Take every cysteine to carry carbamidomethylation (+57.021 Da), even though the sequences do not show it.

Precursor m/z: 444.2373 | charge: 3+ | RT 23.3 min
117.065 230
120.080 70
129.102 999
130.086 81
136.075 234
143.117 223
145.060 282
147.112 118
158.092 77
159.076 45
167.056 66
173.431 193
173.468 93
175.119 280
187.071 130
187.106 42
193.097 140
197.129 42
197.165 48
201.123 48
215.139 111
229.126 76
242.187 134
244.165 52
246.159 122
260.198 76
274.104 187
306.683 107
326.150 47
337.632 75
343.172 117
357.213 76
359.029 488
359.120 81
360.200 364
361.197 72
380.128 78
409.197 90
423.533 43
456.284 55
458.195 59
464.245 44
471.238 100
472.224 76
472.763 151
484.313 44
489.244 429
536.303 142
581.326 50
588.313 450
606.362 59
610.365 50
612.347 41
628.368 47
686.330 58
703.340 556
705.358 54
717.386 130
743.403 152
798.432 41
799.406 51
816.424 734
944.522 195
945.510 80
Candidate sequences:
#1 SGEIKLDVENAR (very high)
Molecular formula: C55H95N17O21 | Calculated mass: 1329.6888 Da | Precursor mass error: +0.9 ppm | Share of listed intensity explained: 54% | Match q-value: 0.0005 | From protein: LytR/CpsA/Psr regulator C-terminal domain-containing protein (HMPREF0397_1146, D5RD61) | Location: 109-120 | Residues whose order the peaks leave open: S1-G2
Labelled peaks:
117.065 230 a2+
120.080 70 unknown
129.102 999 unknown
130.086 81 unknown
136.075 234 unknown
143.117 223 unknown
145.060 282 b2+
147.112 118 unknown
158.092 77 y1-NH3+
159.076 45 internal-GE-CO
167.056 66 unknown
173.431 193 unknown
173.468 93 unknown
175.119 280 y1+
187.071 130 internal-GE
187.106 42 unknown
193.097 140 unknown
197.129 42 unknown
197.165 48 unknown
201.123 48 unknown
215.139 111 unknown
229.126 76 y2-NH3+
242.187 134 internal-IK
244.165 52 unknown
246.159 122 y2+
260.198 76 unknown
274.104 187 b3+
306.683 107 unknown
326.150 47 unknown
337.632 75 unknown
343.172 117 y3-NH3+
357.213 76 internal-KLD
359.029 488 unknown
359.120 81 unknown
360.200 364 y3+
361.197 72 unknown
380.128 78 unknown
409.197 90 unknown
423.533 43 unknown
456.284 55 internal-KLDV
458.195 59 unknown
464.245 44 y8-NH3++
471.238 100 y4-H2O+
472.224 76 y4-NH3+
472.763 151 y8++
484.313 44 internal-EIKL
489.244 429 y4+
536.303 142 unknown
581.326 50 unknown
588.313 450 y5+
606.362 59 unknown
610.365 50 b6-H2O+
612.347 41 unknown
628.368 47 b6+
686.330 58 unknown
703.340 556 y6+
705.358 54 unknown
717.386 130 unknown
743.403 152 b7+
798.432 41 unknown
799.406 51 y7-NH3+
816.424 734 y7+
944.522 195 y8+
945.510 80 unknown

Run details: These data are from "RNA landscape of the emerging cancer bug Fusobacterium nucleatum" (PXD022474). The sample originates from Fusobacterium nucleatum subsp. nucleatum ATCC 23726. Digested with trypsin. How were the spectra acquired? On Orbitrap Fusion, using HCD.